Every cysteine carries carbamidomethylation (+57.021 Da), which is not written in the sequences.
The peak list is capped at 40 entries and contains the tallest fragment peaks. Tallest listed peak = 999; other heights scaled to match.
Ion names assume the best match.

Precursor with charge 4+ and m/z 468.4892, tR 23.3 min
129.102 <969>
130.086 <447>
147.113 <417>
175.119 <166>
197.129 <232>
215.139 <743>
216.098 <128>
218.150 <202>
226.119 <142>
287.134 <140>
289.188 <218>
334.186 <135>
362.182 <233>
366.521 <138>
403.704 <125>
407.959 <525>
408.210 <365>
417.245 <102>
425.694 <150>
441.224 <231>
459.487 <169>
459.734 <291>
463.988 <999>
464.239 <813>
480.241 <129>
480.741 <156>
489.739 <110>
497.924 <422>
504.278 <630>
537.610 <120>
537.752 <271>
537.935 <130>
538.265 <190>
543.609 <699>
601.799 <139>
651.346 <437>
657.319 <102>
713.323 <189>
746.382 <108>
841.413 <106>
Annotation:
147.113 → y1
218.150 → y2
289.188 → y3
417.245 → y4
504.278 → y5
651.346 → y6
746.382 → y13^2
497.924 → y13^3
543.609 → y14^3
407.959 → y14^4
129.102 → y1-18
130.086 → y1-17
362.182 → b3-18
480.241 → b8-18^2
537.752 → b9-18^2
601.799 → b10-18^2
215.139 → a2
463.988 → prec-18^4
464.239 → prec-17^4
216.098 → int SQ
287.134 → int SQA
408.210 → y14^4 M+1
480.741 → b8-18^2 M+1
Rank 1: ELHSRPEQDKFSQAAK
Conf.: 99%
Other possibilities: n/a
Calculated mass: 1869.9333 Da | Intensity explained: 77% | Source protein: Dynactin subunit 2 (DCTN2, Q13561) | Organism: Homo sapiens | Residues the ladder does not order: E1-L2, S4-K10

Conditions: Sampled organism(s): Homo sapiens. Experimental condition: material: lung tissue; clinical group: adjacent non-malignant lung tissue; method: nanoLC-MS/MS, Q Exactive Plus, data-dependent, label-free. Ions fragmented via HCD.